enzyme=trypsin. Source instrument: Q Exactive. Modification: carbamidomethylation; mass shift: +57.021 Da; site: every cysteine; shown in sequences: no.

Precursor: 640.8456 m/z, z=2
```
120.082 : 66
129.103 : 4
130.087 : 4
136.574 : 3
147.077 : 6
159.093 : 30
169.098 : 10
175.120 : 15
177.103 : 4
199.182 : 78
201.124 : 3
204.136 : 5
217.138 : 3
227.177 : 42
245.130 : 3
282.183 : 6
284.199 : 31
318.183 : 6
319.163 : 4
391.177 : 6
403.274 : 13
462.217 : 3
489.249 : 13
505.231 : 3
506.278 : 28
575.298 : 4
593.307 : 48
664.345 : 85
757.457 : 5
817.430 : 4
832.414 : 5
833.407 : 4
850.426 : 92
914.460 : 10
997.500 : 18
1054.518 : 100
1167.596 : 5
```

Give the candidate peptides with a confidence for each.
LLGFWASPFSR, 99%

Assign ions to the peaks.
1054.518 [y(9)]; 850.426 [y(7)]; 664.345 [y(6)]; 199.182 [a(2)]; 120.082 [Imm-F]; 593.307 [y(5)]; 227.177 [b(2)]; 284.199 [b(3)]; 159.093 [Imm-W]; 506.278 [y(4)]; 997.500 [y(8)]; 175.120 [y(1)]; 489.249 [y(4)-NH3]; 318.183 [int LGF]; 391.177 [int GFW]; 832.414 [y(7)-H2O]; 1167.596 [y(10)]; 575.298 [y(5)-H2O]; 833.407 [y(7)-NH3]; 462.217 [int GFWA]; 245.130 [int PF]

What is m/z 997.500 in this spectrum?
Peak at m/z 997.500, assigned y(8): the last 8 residues (FWASPFSR), charge 1+.